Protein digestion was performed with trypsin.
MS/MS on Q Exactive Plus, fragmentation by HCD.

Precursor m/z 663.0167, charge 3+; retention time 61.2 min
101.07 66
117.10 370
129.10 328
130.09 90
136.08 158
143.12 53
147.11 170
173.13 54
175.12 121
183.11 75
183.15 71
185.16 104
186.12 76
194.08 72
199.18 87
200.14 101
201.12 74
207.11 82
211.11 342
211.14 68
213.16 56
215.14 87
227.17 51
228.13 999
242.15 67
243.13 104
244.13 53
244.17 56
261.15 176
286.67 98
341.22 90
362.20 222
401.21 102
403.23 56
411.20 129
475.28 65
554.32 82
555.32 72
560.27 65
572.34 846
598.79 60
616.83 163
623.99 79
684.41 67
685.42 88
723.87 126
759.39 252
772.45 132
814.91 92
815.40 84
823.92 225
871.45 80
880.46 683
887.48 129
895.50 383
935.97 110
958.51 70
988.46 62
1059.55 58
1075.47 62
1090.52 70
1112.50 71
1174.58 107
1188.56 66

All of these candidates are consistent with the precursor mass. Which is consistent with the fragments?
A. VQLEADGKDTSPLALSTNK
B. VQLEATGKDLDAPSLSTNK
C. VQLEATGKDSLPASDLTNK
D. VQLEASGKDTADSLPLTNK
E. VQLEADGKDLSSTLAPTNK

VQLEASGKDTADSLPLTNK (D). Matching the b and y ions to the spectrum gives 9 for A, 9 for B, 11 for C, 18 for D and 9 for E.

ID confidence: 0.99
Fragment ions: 101.07 is imm Q; 129.10 is y1-H2O; 130.09 is y1-NH3; 147.11 is y1; 173.13 is internal SL-CO; 183.11 is internal SL-H2O; 183.15 is internal LP-CO; 186.12 is internal GK; 200.14 is a2; 201.12 is internal SL; 211.11 is b2-NH3; 211.14 is internal LP; 215.14 is internal LT; 228.13 is b2; 242.15 is internal QL; 243.13 is internal LE; 244.13 is y2-NH3; 261.15 is y2; 286.67 is y5++; 341.22 is b3; 362.20 is y3; 475.28 is y4; 554.32 is y5-H2O; 555.32 is y5-NH3; 572.34 is y5; 685.42 is y6; 723.87 is y14++; 759.39 is y15++; 772.45 is y7; 814.91 is y16-H2O++; 815.40 is y16-NH3++; 823.92 is y16++; 871.45 is y17-H2O++; 880.46 is y17++; 887.48 is y8; 935.97 is y18-NH3++; 958.51 is y9; 1059.55 is y10; 1174.58 is y11